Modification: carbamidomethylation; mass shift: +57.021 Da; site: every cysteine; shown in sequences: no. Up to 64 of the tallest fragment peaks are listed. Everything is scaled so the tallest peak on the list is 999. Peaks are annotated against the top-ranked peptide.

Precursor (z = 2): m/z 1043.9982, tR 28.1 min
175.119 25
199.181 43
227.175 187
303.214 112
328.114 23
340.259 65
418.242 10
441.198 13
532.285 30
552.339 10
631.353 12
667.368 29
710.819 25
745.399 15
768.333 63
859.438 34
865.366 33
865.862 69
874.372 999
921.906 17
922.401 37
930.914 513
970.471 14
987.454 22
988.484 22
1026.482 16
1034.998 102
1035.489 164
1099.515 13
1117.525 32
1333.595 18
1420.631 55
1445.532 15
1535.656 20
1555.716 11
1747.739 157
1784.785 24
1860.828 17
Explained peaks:
y(1) +R	175.119
y(2) +K	303.214
y(3) +D	418.242
y(4) +N	532.285
y(5) +V	631.353
y(6) +N	745.399
y(7) +N	859.438
y(8) +E	988.484
y(9) +E	1117.525
y(11) +SE	1333.595
y(12) +S	1420.631
y(12)^2	710.819
y(13) +D	1535.656
y(13)^2	768.333
y(15) +PD	1747.739
y(15)^2	874.372
y(16) +L	1860.828
y(16)^2	930.914
y(17)^2 +I	987.454
b(2) +II	227.175
b(3) +L	340.259
b(5) +PD	552.339
b(6) +D	667.368
b(9) +SSE	970.471
b(10) +E	1099.515
b(14)	1555.716
b(16) +ND	1784.785
y(15)-18^2	865.366
y(15)-17^2	865.862
y(16)-18^2	921.906
y(16)-17^2	922.401
a(2)	199.181
parent-18^2	1034.998
parent-17^2	1035.489
int(PDD)	328.114
int(LPDD)	441.198
Top candidate: IILPDDSSEEENNVNDKR - 0.99
Elemental formula: C85H139N25O36 | Precursor mass error: +0.2 ppm | Order taken from the database: P4-D5, S8-E9

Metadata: Fragmentation used: HCD. Sample: chemically synthesised peptides.